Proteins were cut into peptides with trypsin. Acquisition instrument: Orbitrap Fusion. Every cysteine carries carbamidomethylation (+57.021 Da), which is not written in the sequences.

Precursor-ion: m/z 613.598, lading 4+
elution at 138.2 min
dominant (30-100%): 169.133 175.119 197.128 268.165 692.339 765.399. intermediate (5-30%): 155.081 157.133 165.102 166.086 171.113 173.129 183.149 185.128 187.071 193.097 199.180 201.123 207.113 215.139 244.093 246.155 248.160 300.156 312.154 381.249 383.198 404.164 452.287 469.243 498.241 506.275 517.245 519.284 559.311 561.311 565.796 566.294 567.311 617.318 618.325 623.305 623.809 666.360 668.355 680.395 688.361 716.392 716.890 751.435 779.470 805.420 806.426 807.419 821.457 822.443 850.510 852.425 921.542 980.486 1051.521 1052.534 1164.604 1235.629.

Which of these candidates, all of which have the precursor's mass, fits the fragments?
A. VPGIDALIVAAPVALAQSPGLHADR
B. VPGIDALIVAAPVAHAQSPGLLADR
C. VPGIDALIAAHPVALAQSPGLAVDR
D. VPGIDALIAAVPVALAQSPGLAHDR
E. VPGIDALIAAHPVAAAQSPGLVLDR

D, namely VPGIDALIAAVPVALAQSPGLAHDR.

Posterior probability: 0.99
Interpreted peaks:
mz,ion
175.119,y1
498.241,y4
668.355,y6
765.399,y7
383.198,y7 2+
852.425,y8
980.486,y9
1051.521,y10
1164.604,y11
1235.629,y12
618.325,y12 2+
716.392,y14 2+
197.128,b2
779.470,b8
850.510,b9
921.542,b10
169.133,a2
268.165,int. PGI
300.156,int. IDA
381.249,int. PVAL
452.287,int. PVALA
567.311,int. PGIDAL